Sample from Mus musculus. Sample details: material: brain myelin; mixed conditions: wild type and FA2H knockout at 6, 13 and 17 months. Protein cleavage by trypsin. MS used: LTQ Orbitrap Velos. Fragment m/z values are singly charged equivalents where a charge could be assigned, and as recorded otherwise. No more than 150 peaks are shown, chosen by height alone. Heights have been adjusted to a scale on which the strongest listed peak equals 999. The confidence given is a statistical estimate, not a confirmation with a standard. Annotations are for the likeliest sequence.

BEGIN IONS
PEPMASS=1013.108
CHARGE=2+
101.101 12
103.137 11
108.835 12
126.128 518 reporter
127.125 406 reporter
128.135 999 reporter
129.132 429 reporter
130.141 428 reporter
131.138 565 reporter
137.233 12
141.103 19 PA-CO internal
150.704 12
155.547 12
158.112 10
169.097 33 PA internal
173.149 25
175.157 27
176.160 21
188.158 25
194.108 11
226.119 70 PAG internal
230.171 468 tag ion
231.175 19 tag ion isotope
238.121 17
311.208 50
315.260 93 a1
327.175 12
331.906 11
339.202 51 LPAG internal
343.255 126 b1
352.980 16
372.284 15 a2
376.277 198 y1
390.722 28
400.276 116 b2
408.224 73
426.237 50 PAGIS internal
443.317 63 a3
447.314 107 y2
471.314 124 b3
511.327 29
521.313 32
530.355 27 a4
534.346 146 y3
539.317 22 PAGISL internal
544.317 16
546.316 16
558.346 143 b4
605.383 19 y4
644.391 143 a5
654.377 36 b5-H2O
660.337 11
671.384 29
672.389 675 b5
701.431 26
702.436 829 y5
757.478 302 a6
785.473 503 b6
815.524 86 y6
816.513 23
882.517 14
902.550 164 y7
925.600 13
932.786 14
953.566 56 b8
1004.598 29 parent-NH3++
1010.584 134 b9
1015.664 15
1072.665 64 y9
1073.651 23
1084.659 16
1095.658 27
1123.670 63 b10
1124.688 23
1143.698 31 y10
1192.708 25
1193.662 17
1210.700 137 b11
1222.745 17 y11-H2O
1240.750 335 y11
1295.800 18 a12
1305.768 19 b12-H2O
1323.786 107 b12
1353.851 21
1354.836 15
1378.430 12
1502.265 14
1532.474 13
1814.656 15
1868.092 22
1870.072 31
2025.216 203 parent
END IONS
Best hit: (tmt)-LGASNLPAGISLPASAK(tmt)
Estimated confidence: 99%
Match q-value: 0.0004
From protein: Amino acid transporter heavy chain SLC3A2 (Slc3a2, P10852)
Position in protein: 471-487
Precursor neutral mass: 2024.201 Da
Residues the ladder does not order: none